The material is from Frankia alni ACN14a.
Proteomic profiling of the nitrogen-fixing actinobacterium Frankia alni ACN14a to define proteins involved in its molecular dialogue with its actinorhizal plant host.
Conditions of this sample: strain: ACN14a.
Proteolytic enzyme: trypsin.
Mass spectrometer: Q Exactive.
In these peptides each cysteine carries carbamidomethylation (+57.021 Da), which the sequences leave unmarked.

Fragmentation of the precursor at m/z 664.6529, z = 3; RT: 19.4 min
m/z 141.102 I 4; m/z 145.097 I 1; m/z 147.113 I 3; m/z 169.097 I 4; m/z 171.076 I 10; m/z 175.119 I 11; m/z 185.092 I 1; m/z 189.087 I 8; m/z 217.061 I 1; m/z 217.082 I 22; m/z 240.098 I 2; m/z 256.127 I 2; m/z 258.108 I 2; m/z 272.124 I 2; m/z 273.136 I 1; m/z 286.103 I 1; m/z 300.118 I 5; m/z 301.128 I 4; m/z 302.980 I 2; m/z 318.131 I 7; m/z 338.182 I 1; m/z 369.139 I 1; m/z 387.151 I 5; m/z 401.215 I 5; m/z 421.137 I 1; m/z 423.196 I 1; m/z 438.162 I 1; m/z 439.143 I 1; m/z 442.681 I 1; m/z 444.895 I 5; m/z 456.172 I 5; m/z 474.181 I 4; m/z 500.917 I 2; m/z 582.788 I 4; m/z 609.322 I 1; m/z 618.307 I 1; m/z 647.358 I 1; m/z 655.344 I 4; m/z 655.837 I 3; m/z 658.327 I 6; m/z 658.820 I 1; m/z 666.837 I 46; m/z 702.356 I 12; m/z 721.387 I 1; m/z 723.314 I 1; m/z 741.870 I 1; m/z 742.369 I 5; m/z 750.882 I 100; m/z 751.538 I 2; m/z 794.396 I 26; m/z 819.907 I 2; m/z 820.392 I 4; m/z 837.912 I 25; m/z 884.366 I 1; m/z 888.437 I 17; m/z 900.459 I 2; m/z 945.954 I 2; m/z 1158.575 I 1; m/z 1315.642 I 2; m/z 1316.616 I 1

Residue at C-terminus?
Arginine (R)

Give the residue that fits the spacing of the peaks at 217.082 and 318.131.
Between the peaks lies a gap of 101.049, matching threonine (T), for which the residue mass is 101.048.

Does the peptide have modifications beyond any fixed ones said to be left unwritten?
No reportable modification.

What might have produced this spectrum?
  TDTSSPAPASSQAYARPER | almost certain

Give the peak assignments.
175.119 = y1 | 401.215 = y3 | 582.788 = y10^2 | 618.307 = y11^2 | 666.837 = y12^2 | 702.356 = y13^2 | 750.882 = y14^2 | 794.396 = y15^2 | 837.912 = y16^2 | 888.437 = y17^2 | 945.954 = y18^2 | 217.082 = b2 | 318.131 = b3 | 1315.642 = y12-NH3 | 658.327 = y12-NH3^2 | 741.870 = y14-H2O^2 | 742.369 = y14-NH3^2 | 300.118 = b3-H2O | 387.151 = b4-H2O | 474.181 = b5-H2O | 189.087 = a2 | 141.102 = int PA-CO | 169.097 = int PA | 185.092 = int SP | 256.127 = int SPA | 272.124 = int SSP